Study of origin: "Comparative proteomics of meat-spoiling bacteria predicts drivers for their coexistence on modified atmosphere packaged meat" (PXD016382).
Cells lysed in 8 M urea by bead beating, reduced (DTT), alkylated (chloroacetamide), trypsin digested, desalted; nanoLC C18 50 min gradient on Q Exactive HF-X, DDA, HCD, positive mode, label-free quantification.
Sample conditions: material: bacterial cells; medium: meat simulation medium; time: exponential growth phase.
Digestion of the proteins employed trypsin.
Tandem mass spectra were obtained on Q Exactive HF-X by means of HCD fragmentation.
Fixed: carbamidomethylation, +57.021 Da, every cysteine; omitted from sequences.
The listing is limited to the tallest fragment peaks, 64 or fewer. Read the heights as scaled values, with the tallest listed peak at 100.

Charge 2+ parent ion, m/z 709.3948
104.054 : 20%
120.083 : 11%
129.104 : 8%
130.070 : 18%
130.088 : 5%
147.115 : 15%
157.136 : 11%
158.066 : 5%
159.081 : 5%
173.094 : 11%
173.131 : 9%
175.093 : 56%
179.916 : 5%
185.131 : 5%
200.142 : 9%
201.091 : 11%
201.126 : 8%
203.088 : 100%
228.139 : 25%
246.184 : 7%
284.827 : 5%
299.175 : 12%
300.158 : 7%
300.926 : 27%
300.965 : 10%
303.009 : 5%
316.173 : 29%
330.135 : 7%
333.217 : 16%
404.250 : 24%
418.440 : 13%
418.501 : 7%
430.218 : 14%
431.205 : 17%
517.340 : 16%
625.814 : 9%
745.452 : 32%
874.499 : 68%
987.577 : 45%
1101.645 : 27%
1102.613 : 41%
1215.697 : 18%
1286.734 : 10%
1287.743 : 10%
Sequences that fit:
1. MALN(+0.98)IEDIIASVK (confident)
Elemental formula: C62H108N14O21S | Theoretical neutral mass: 1416.7534 Da | Mass error: +15.2 ppm | Matched intensity: 66% | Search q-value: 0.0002 | Species: Brochothrix thermosphacta | Neutral mass: 1416.775 Da
Fragment assignments:
203.088  b2
874.499  y8
175.093  a2
987.577  y9
1102.613  y10
745.452  y7
316.173  b3
104.054  immonium M
1215.697  y11
431.205  b4
517.340  y5
333.217  y3
147.115  y1
157.136  AL-CO internal
1287.743  y12 M+1
1286.734  y12
129.104  y1-H2O
300.158  ALN(+0.98) internal
246.184  y2
185.131  AL internal
130.088  y1-NH3